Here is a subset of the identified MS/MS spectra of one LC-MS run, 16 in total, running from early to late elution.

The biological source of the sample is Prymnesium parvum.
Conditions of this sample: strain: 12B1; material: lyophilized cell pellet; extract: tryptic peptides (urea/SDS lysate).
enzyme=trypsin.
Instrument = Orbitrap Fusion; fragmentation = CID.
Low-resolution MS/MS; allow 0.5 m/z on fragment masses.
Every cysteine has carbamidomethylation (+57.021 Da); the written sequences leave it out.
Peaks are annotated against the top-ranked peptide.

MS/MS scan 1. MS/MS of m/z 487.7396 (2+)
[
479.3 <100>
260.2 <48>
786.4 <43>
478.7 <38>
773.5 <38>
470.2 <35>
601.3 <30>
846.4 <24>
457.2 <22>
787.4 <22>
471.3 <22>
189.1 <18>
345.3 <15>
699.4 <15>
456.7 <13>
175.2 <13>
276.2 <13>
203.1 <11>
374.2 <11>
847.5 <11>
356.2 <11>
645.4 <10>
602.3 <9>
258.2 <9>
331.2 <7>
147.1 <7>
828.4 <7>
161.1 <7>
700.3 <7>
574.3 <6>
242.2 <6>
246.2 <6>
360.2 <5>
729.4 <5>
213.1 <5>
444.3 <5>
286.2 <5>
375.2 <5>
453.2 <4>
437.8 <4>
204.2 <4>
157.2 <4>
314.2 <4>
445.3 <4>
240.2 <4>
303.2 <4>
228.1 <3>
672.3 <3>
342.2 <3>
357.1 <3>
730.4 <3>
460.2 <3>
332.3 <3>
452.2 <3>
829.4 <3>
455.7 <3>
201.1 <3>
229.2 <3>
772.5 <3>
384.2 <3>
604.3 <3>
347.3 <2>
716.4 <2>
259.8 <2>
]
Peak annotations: {"y1+ +K": 147.1, "y2+ +E": 276.2, "y5+ +PLD": 601.3, "y6+ +A": 672.3, "y7+ +G": 729.4, "y8+ +G": 786.4, "b2+ +TS": 189.1, "b3+ +G": 246.2, "b4+ +G": 303.2, "b5+ +A": 374.2, "b8+ +PLD": 699.4, "b9+ +E": 828.4, "y2-H2O+": 258.2, "b3-H2O+": 228.1, "b5-H2O+": 356.2, "b6-H2O+": 453.2, "a2+": 161.1, "precursor-H2O++": 478.7, "b5-H2O+ iso1": 357.1, "y5+ iso1": 602.3, "b8+ iso1": 700.3, "y8+ iso1": 787.4, "b9+ iso1": 829.4}
Best candidate: TSGGAPLDEK, very high
Modified residues: none
Calculated mass: 973.4716 Da
Source protein: Guanine nucleotide-binding protein subunit beta (AB1Y20_002127, A0AB34J882)
Residues the ladder does not order: T1-S2, P6-D8

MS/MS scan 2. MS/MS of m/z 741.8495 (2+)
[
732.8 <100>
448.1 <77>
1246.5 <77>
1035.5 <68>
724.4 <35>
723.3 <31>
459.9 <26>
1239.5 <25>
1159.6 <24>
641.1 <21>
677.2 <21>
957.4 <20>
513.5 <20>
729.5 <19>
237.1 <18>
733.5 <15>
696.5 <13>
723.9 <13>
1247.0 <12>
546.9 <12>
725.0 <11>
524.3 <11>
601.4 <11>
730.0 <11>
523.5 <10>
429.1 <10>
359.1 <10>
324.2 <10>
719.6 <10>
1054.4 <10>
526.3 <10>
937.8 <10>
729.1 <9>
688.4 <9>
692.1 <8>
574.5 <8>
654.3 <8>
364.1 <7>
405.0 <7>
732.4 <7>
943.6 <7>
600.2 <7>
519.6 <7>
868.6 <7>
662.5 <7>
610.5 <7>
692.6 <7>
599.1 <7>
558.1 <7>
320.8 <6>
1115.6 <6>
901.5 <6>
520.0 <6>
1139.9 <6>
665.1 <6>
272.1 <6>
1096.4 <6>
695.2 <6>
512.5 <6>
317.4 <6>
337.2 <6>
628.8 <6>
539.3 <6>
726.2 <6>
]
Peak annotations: {"y4+": 429.1, "y7+ +NGE": 729.5, "y9+ +DI": 957.4, "y11+ +MA": 1159.6, "y12+ +S": 1246.5, "y13++ +H": 692.6, "b2+ +VH": 237.1, "b3+ +S": 324.2, "b5+ +MA": 526.3, "b6+ +D": 641.1, "b8+ +IN": 868.6, "b10+ +GE": 1054.4, "b12+ +GQ": 1239.5, "precursor-H2O++": 732.8}
Best candidate: VHSMADINGEGQPK, very high
Modified residues: none
Calculated mass: 1481.6933 Da
Source protein: AMP-dependent synthetase/ligase domain-containing protein (AB1Y20_017771, A0AB34JMP8)
Residues the ladder does not order: M4-A5, G9-E10, G11-Q12, P13-K14

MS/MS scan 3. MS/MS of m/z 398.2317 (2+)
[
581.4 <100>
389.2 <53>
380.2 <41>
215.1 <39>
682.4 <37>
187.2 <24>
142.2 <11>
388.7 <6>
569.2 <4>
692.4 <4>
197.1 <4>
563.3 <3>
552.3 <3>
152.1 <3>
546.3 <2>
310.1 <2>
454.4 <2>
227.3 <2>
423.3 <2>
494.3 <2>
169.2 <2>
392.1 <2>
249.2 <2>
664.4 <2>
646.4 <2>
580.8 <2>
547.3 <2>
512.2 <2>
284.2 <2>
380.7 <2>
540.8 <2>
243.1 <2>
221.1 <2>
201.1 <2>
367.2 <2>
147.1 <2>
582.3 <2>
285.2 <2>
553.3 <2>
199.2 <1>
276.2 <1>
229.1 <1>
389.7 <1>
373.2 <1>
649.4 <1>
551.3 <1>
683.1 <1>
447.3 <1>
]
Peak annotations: {"y2+ +YK": 310.1, "y3+ +L": 423.3, "y4+ +A": 494.3, "y5+ +S": 581.4, "y6+ +T": 682.4, "b2+ +IT": 215.1, "y5-H2O+": 563.3, "y6-H2O+": 664.4, "b2-H2O+": 197.1, "a2+": 187.2, "precursor-H2O++": 389.2, "y5+ iso1": 582.3}
Best candidate: ITSALYK, very high
Modified residues: none
Calculated mass: 794.4538 Da
Source protein: Protochlorophyllide reductase (AB1Y20_011385, A0AB34IQG2)
Residues the ladder does not order: Y6-K7

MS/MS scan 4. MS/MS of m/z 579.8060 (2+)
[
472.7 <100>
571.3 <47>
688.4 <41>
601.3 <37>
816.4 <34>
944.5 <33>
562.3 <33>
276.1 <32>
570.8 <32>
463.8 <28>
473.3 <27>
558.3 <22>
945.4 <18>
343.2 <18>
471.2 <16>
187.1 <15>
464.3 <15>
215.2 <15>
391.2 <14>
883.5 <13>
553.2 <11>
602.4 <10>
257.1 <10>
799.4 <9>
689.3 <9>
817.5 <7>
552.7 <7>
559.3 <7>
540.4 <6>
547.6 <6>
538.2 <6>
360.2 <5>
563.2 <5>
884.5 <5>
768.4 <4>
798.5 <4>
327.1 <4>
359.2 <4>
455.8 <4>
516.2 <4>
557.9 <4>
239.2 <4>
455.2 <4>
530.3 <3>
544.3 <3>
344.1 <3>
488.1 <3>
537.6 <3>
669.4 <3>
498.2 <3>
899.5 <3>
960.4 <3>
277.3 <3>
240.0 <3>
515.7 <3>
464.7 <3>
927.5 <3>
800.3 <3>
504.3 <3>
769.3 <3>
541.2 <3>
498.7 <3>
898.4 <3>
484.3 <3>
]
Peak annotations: {"y2+ +TR": 276.1, "y3+ +D": 391.2, "y4+ +I": 504.3, "y5+ +P": 601.3, "y6+ +S": 688.4, "y7+ +Q": 816.4, "y8+ +Q": 944.5, "y8++": 472.7, "b2+ +TI": 215.2, "b3+ +Q": 343.2, "b4+ +Q": 471.2, "b5+ +S": 558.3, "b7+ +PI": 768.4, "b8+ +D": 883.5, "y7-H2O+": 798.5, "y7-NH3+": 799.4, "y8-NH3+": 927.5, "y8-H2O++": 463.8, "a2+": 187.1, "a5+": 530.3, "precursor-H2O++": 571.3, "b5+ iso1": 559.3, "y5+ iso1": 602.4, "y6+ iso1": 689.3, "b7+ iso1": 769.3, "y7-NH3+ iso1": 800.3, "y7+ iso1": 817.5, "b8+ iso1": 884.5, "y8+ iso1": 945.4}
Best candidate: TIQQSPIDTR, very high
Modified residues: none
Calculated mass: 1157.6041 Da
Source protein: Actin-related protein 3 (AB1Y20_006633, A0AB34IYB2)
Residues the ladder does not order: T1-I2, T9-R10

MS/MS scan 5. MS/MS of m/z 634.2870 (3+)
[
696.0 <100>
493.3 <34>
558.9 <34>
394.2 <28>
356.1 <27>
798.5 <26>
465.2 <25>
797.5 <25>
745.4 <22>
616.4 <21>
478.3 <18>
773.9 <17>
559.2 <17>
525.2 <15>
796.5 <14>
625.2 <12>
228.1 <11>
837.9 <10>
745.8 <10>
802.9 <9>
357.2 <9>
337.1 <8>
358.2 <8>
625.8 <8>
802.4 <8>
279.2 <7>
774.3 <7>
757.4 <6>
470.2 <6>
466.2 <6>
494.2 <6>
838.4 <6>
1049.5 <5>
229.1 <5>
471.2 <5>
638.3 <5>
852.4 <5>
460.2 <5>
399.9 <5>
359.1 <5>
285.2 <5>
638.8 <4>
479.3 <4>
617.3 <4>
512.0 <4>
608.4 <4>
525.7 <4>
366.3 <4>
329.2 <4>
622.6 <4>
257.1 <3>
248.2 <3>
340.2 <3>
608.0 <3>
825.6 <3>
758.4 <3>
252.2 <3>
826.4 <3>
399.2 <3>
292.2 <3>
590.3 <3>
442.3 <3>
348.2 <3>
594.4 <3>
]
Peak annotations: {"y4+": 478.3, "y9+": 1049.5, "y9++": 525.2, "y11++ +PE": 638.3, "y12++ +D": 696.0, "y13++ +V": 745.4, "y14++ +G": 773.9, "y15++ +G": 802.9, "y16++ +A": 837.9, "y16+++": 558.9, "b9+": 852.4, "b4-H2O+": 337.1, "b5-H2O+": 394.2, "b6-H2O+": 493.3, "b7-H2O+": 608.4, "y4+ iso1": 479.3, "b6-H2O+ iso1": 494.2}
Best candidate: EPAGGVDPEPTEEDPHPK, high
Modified residues: none
Calculated mass: 1899.8487 Da
Source protein: FAD-binding domain-containing protein (AB1Y20_014812, A0AB34IBZ7)
Residues the ladder does not order: E1-P2, P8-E9, P10-D14, P15-K18

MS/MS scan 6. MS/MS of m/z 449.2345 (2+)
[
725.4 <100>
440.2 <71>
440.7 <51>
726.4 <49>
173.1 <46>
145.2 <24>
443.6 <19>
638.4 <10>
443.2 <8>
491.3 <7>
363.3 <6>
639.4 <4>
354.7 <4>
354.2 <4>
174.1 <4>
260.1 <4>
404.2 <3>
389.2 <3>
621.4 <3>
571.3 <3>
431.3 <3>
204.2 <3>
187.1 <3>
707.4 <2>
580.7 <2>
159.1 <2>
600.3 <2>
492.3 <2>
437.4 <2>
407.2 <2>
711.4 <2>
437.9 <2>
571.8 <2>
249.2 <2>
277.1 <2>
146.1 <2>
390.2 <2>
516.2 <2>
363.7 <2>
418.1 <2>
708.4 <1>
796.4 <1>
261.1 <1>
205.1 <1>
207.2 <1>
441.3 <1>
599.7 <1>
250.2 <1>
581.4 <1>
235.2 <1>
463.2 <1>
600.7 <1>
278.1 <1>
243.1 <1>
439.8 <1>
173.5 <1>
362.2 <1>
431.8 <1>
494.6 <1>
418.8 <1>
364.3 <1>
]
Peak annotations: {"y2+ +GK": 204.2, "y4+ +SI": 404.2, "y5+ +S": 491.3, "y6+ +F": 638.4, "y7+ +S": 725.4, "y7++": 363.3, "b2+ +TA": 173.1, "b3+ +S": 260.1, "y2-NH3+": 187.1, "y6-NH3+": 621.4, "y7-H2O+": 707.4, "y7-H2O++": 354.2, "b4-H2O+": 389.2, "a2+": 145.2, "precursor-H2O++": 440.2, "y5+ iso1": 492.3, "y6+ iso1": 639.4, "y7+ iso1": 726.4}
Best candidate: TASFSSIGK, very high
Modified residues: none
Calculated mass: 896.4603 Da
Source protein: Calmodulin (AB1Y20_022751, A0AB34JJV4)
Residues the ladder does not order: T1-A2, S6-I7, G8-K9

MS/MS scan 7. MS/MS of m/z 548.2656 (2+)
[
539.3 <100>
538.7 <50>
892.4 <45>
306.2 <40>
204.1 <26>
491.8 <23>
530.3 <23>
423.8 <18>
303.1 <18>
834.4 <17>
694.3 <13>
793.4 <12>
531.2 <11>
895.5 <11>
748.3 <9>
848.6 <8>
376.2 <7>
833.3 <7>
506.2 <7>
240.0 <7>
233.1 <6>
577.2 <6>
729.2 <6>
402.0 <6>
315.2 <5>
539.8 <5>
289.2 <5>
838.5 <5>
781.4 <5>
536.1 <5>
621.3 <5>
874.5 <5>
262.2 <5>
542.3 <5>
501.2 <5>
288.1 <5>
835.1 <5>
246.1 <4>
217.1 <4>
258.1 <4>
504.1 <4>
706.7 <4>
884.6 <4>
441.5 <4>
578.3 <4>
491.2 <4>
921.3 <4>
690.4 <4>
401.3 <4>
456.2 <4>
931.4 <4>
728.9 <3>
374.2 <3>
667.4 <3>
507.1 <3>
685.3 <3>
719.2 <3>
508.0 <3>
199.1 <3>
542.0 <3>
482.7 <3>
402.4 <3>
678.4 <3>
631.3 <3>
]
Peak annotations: {"y2+ +GK": 204.1, "y3+ +V": 303.1, "y7+": 781.4, "y8+ +G": 838.5, "y9+ +G": 895.5, "y10++ +S": 491.8, "b3+ +[Acetyl]-ASG": 258.1, "b4+ +G": 315.2, "b8+": 793.4, "b9+ +V": 892.4, "b3-H2O+": 240.0, "b9-H2O+": 874.5, "b10-H2O+": 931.4, "b7+ or y6+": 694.3, "precursor-H2O++": 539.3}
Best candidate: [Acetyl]-ASGGSYEVVGK, very high
Modified residues: acetylation on the N-terminus
Calculated mass: 1094.5244 Da
Source protein: UDP-galactose transporter (AB1Y20_021720, A0AB34JMD2)
Residues the ladder does not order: S5-V8, G10-K11

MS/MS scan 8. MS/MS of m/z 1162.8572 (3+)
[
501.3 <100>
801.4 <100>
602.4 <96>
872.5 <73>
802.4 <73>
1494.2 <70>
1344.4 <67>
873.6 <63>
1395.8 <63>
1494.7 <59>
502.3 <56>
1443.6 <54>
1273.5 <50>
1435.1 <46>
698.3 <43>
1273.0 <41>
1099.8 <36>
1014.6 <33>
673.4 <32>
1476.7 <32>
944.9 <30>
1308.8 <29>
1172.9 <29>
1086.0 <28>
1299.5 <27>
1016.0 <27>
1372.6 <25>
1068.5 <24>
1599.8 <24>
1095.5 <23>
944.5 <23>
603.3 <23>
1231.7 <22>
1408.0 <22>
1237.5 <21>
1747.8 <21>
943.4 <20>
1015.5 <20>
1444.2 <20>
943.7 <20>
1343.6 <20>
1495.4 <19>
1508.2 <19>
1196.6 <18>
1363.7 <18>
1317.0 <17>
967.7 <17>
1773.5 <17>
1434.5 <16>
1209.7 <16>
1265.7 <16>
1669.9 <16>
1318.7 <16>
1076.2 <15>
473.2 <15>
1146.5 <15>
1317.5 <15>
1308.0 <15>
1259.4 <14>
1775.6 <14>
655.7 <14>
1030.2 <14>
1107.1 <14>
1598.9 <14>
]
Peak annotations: {"y5+": 501.3, "y6+ +T": 602.4, "y7+ +A": 673.4, "y9+ +GA": 801.4, "y10+ +A": 872.5, "y12+ +AA": 1014.6, "y15+ +SSE": 1317.5, "y21++": 944.9, "y26++": 1196.6, "y33++": 1508.2, "b5+": 473.2, "b7+ +PQ": 698.3, "b12+": 1095.5, "b17+": 1598.9, "b18+ +A": 1669.9, "b25++": 1172.9, "b26++ +E": 1237.5, "b27++ +A": 1273.0, "b28++ +A": 1308.0, "b29++ +A": 1343.6, "b30++ +G": 1372.6, "b31++ +A": 1408.0, "b32++ +A": 1443.6, "y6+ iso1": 603.3, "y12+ iso1": 1015.5}
Best candidate: KATGDPQPGGGESESSLAADDAQSSEAAAGAATPADAK, high
Modified residues: none
Calculated mass: 3485.5666 Da
Source protein: ShKT domain-containing protein (AB1Y20_004588, A0AB34IXB7)
Residues the ladder does not order: K1-D5, P6-Q7, P8-E12, S13-L17, A19-Q23, P34-K38

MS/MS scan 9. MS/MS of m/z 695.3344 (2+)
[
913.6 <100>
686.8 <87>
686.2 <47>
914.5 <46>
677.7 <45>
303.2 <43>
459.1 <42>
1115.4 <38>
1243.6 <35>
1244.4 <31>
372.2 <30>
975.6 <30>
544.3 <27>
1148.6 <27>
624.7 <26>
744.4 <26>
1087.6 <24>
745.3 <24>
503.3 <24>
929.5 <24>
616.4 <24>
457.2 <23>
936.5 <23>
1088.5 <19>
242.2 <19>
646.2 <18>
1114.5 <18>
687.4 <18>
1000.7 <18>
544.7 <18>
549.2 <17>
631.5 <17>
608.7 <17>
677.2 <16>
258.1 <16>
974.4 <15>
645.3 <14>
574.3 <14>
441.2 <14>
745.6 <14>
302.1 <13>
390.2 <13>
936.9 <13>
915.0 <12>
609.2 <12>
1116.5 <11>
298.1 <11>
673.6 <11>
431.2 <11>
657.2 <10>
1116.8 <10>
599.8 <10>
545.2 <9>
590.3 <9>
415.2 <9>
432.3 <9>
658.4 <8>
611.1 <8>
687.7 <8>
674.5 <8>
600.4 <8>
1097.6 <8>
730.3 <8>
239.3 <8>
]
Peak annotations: {"y4+": 503.3, "y5+ +L": 616.4, "y8+ +PEA": 913.6, "y9+ +S": 1000.7, "y10++ +S": 544.3, "b3+ +[Acetyl]-MES": 390.2, "b5+ +SP": 574.3, "b3-H2O+": 372.2, "b4-H2O+": 459.1, "y2+ or b2+": 303.2, "y10+ or b10+": 1087.6, "precursor-H2O++": 686.8, "y8+ iso1": 914.5}
Best candidate: [Acetyl]-MESSPEALAEKR, very high
Modified residues: acetylation on the N-terminus
Calculated mass: 1388.6606 Da
Source protein: aspartate--tRNA ligase (AB1Y20_009852, A0AB34K1K9)
Residues the ladder does not order: M1-E2, E6-A7, A9-R12

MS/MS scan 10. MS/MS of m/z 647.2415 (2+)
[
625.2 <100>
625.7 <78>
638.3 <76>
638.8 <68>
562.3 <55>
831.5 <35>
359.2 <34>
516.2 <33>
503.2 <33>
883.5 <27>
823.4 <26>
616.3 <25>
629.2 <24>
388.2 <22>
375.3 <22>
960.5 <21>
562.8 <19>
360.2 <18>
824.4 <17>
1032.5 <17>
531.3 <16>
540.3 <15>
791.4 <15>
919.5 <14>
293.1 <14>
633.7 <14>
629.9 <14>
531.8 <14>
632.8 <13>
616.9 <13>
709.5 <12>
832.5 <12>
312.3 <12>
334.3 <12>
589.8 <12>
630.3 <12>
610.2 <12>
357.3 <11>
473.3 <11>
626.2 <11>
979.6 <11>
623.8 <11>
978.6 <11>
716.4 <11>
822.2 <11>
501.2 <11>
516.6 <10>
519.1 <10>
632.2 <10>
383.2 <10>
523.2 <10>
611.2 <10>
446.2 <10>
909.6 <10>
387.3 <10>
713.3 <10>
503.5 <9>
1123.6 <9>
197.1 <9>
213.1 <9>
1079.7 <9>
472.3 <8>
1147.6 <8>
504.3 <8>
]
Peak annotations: {"y3+ +SPR": 359.2, "y5+ +GG": 473.3, "y9+": 831.5, "y10+ +E": 960.5, "b2+ +[Acetyl]-MC": 334.3, "b4-H2O+": 516.2, "precursor-H2O++": 638.3, "y9+ iso1": 832.5}
Best candidate: [Acetyl]-MCEADDGGGSPR, high
Modified residues: acetylation on the N-terminus
Calculated mass: 1292.4762 Da
Source protein: Sfi1 spindle body domain-containing protein (AB1Y20_007525, A0AB34IZ22)
Residues the ladder does not order: M1-C2, A4-G7, S10-R12

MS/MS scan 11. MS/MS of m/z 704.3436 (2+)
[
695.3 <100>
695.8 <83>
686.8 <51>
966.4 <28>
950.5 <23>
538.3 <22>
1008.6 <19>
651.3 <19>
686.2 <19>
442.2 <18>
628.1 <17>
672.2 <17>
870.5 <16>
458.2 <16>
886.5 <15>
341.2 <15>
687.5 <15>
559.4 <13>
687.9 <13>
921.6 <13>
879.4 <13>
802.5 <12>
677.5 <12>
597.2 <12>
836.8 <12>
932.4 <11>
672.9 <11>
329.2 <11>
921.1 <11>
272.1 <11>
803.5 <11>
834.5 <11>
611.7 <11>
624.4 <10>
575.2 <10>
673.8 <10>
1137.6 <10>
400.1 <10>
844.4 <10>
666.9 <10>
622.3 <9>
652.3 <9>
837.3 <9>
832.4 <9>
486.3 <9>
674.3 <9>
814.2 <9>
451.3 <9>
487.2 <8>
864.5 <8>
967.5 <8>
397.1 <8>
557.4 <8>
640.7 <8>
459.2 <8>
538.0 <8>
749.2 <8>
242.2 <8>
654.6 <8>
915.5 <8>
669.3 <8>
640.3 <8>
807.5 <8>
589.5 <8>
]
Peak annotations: {"y3+ +FER": 451.3, "y4+ +S": 538.3, "y5+ +L": 651.3, "y7+ +GV": 807.5, "y8+ +G": 864.5, "y9+ +G": 921.6, "y10+ +S": 1008.6, "y11+ +E": 1137.6, "b5+": 400.1, "b11+": 870.5, "precursor-H2O++": 695.3, "y5+ iso1": 652.3}
Best candidate: GAAAESGGGVLSFER, very high
Modified residues: none
Calculated mass: 1406.6790 Da
Source protein: Uncharacterized protein (AB1Y20_021866, A0AB34JL06)
Residues the ladder does not order: G1-A4, G9-V10, F13-R15

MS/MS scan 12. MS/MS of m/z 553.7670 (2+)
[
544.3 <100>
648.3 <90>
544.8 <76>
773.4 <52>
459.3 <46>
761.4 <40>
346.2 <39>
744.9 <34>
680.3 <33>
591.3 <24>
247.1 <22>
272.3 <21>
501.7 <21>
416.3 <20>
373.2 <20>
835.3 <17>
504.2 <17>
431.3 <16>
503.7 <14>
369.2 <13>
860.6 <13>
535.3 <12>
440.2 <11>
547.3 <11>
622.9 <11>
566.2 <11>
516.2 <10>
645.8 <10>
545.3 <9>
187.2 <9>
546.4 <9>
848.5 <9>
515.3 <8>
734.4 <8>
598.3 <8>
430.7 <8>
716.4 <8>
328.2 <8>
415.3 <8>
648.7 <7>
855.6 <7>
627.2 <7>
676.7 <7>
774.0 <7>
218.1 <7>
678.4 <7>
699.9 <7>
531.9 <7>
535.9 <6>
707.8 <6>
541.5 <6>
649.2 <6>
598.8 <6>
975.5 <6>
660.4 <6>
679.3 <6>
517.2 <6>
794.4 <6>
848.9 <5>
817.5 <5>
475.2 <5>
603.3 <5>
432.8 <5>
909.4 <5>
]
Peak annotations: {"y2+ +PR": 272.3, "y3+ +T": 373.2, "y4+ +M": 504.2, "y5+ +S": 591.3, "y6+ +G": 648.3, "y7+ +L": 761.4, "y8+ +V": 860.6, "y9+ +D": 975.5, "b2+ +MD": 247.1, "b3+ +V": 346.2, "b4+ +L": 459.3, "b5+ +G": 516.2, "b6+ +S": 603.3, "b7+ +M": 734.4, "b8+ +T": 835.3, "b3-H2O+": 328.2, "b7-H2O+": 716.4, "b8-H2O+": 817.5, "a4+": 431.3, "precursor-H2O++": 544.3}
Best candidate: MDVLGSMTPR, very high
Modified residues: none
Calculated mass: 1105.5260 Da
Source protein: Myosin motor domain-containing protein (AB1Y20_021352, A0AB34JKD2)
Residues the ladder does not order: P9-R10

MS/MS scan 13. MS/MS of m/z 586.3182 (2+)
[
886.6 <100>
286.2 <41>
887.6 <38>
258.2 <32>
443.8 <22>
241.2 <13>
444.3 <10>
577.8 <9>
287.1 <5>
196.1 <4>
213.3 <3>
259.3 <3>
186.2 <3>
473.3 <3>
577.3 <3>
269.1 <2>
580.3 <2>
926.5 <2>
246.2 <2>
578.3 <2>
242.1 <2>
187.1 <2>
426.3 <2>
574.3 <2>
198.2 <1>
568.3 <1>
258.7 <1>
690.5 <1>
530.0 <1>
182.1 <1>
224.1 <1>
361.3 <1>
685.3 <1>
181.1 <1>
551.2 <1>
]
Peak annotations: {"y8+": 886.6, "y8++": 443.8, "b2+ +WV": 286.2, "b8+": 926.5, "b2-NH3+": 269.1, "a2+": 258.2, "precursor-H2O++": 577.3, "y8+ iso1": 887.6}
Best candidate: WVPVESLDVK, high
Modified residues: none
Calculated mass: 1170.6285 Da
Source protein: O-acyltransferase WSD1 C-terminal domain-containing protein (AB1Y20_006916, A0AB34J182)
Residues the ladder does not order: W1-V2, P3-D8, V9-K10

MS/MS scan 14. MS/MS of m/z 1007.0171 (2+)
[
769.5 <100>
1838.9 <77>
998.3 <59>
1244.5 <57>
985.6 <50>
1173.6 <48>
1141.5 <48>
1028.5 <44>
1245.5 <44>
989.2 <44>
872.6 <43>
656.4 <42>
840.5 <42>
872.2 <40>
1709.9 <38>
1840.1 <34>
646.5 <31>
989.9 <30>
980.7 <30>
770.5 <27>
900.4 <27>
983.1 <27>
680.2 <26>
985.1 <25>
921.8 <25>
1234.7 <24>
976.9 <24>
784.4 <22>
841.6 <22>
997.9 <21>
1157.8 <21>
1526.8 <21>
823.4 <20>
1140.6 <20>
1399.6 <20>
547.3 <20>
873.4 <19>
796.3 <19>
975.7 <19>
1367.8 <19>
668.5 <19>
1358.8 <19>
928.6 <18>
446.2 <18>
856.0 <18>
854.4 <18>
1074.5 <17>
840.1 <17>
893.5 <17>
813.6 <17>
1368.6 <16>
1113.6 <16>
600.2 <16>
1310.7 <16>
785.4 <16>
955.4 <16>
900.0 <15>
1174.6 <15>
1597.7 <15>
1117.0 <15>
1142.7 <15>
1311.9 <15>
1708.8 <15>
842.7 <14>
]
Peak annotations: {"y4+": 446.2, "y5+ +T": 547.3, "y6+ +V": 646.5, "y8+ +PE": 872.6, "y9+ +R": 1028.5, "y10+ +E": 1157.8, "y16++": 900.0, "b6+": 656.4, "b9+ +AEE": 985.6, "b10+ +R": 1141.5, "b12+ +PE": 1367.8, "b14++ +VT": 784.4, "b16+ +AA": 1709.9, "b17+ +E": 1838.9, "y8-H2O+": 854.4, "y10-NH3+": 1140.6, "y13-NH3+": 1526.8, "y14-NH3+": 1597.7, "a10+": 1113.6, "precursor-H2O++": 998.3, "y8+ iso1": 873.4, "b10+ iso1": 1142.7, "b12+ iso1": 1368.6}
Best candidate: TILAAWAEERPEVTAAER, very high
Modified residues: none
Calculated mass: 2012.0327 Da
Source protein: Uncharacterized protein (AB1Y20_016997, A0AB34I833)
Residues the ladder does not order: T1-I2, L3-W6, A7-E8, P11-E12

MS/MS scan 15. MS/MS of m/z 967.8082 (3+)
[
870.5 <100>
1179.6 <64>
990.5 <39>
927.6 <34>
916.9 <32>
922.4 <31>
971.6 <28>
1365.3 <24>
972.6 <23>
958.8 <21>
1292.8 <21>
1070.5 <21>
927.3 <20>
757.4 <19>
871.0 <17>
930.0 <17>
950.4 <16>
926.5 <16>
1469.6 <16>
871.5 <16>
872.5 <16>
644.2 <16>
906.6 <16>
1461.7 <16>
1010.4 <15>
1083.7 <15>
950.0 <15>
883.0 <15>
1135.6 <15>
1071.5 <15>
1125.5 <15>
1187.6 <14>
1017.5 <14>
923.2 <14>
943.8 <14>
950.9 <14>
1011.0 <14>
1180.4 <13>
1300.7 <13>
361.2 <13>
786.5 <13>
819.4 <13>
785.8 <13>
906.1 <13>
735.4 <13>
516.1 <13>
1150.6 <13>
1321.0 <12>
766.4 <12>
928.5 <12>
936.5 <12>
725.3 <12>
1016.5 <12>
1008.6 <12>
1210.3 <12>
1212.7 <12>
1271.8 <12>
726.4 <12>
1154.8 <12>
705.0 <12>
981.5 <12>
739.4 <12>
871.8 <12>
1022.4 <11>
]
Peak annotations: {"y6+": 516.1, "y7+ +Q": 644.2, "y9+ +PE": 870.5, "y10+ +T": 971.6, "y11+ +V": 1070.5, "b3+ +VNF": 361.2, "b14+": 1461.7, "b18++": 916.9, "b20++ +VT": 1016.5, "b9-NH3+": 926.5, "b11-NH3+": 1125.5}
Best candidate: VNFTPNQAAQAATFAANNVTPEQAAAGAR, high
Modified residues: none
Calculated mass: 2900.4165 Da
Source protein: MARVEL domain-containing protein (AB1Y20_023277, A0AB34JDC9)
Residues the ladder does not order: V1-F3, T4-F14, A15-N18, P21-E22, A24-R29

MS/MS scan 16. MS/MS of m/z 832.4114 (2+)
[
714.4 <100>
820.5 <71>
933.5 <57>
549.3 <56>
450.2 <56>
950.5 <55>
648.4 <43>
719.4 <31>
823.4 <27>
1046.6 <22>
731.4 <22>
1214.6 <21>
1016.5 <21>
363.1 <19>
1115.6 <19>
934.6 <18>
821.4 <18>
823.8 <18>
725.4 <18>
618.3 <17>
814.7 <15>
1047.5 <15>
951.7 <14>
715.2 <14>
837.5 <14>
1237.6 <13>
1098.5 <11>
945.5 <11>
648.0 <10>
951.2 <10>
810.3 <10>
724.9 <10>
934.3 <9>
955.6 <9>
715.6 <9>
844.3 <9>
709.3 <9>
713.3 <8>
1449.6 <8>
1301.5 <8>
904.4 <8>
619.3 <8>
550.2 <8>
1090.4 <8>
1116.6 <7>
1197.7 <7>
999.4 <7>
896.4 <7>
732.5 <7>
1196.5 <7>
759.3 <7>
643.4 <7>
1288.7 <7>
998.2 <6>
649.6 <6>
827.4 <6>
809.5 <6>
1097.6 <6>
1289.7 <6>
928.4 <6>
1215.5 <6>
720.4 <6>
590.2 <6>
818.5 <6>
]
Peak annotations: {"y3+ +GMR": 363.1, "y4+ +S": 450.2, "y5+ +V": 549.3, "y6+ +V": 648.4, "y7+ +A": 719.4, "y8+ +T": 820.5, "y9+ +L": 933.5, "y10+ +I": 1046.6, "y12+ +NQ": 1288.7, "y13++ +C": 724.9, "b5+": 618.3, "b6+ +I": 731.4, "b8+ +LT": 945.5, "b9+ +A": 1016.5, "b10+ +V": 1115.6, "b11+ +V": 1214.6, "b6-H2O+": 713.3, "b6-NH3+": 714.4, "b7-NH3+": 827.4, "b8-NH3+": 928.4, "b9-NH3+": 999.4, "b10-H2O+": 1097.6, "b10-NH3+": 1098.5, "b11-H2O+": 1196.5, "b11-NH3+": 1197.7, "a5+": 590.2, "precursor-H2O++": 823.4, "y5+ iso1": 550.2, "b5+ iso1": 619.3, "y6+ iso1": 649.6, "b6-NH3+ iso1": 715.2, "y7+ iso1": 720.4, "b6+ iso1": 732.5, "y8+ iso1": 821.4, "y10+ iso1": 1047.5, "b10+ iso1": 1116.6, "b11+ iso1": 1215.5, "y12+ iso1": 1289.7}
Best candidate: SQCNQILTAVVSGMR, very high
Modified residues: only the fixed ones
Calculated mass: 1662.8182 Da
Source protein: Importin N-terminal domain-containing protein (AB1Y20_006928, A0AB34IZT8)
Residues the ladder does not order: S1-Q2, N4-Q5, G13-R15